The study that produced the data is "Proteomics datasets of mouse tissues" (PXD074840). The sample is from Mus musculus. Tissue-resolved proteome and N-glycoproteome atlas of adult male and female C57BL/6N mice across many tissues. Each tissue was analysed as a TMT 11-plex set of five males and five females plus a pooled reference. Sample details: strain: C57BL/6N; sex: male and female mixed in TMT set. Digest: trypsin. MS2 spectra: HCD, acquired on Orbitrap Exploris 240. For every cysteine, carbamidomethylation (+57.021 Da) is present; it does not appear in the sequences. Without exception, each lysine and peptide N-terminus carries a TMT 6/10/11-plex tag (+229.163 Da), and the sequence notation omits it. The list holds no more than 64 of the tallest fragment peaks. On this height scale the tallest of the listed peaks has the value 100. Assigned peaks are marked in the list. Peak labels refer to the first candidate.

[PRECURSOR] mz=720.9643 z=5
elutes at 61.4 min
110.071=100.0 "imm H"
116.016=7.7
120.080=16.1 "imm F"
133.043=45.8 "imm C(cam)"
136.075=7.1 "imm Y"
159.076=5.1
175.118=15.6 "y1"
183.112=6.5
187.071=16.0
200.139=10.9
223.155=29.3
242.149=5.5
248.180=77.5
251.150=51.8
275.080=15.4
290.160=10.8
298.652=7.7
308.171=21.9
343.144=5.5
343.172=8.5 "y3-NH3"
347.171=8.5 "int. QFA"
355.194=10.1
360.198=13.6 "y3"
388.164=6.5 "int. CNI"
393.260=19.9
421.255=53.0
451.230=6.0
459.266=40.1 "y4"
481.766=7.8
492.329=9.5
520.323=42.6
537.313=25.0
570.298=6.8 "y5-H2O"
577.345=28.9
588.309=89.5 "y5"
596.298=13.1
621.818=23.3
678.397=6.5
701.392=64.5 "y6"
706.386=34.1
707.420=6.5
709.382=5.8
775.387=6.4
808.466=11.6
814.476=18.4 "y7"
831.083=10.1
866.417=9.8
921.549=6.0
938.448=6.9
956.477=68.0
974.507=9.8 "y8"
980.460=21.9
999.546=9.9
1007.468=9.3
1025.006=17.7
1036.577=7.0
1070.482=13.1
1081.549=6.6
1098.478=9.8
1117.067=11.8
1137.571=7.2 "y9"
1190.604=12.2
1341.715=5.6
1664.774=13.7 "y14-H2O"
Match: HLGIVGECNIQFALHPTSMEYCIIEVNAR (0.90)
Molecular formula: C155[13C]4H251N42[15N]O46S3 | Error: -1.1 ppm | Matched intensity: 37% | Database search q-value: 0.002 | From protein: Carbamoyl-phosphate synthase [ammonia], mitochondrial (Cps1, Q8C196) | Protein positions: 690-718 | Taxon: Mus musculus | Neutral mass: 3599.785 Da | Order taken from the database: H1-E20, N27-A28
Likely co-fragmented peptide: DNHLLGTFDLTGIPPAPR/3 at m/z 721.73, with y5 537.31, b3 596.30, y7 707.42, b4 709.38, y8 808.47, y9 921.55, y10 1036.58, y13 1341.72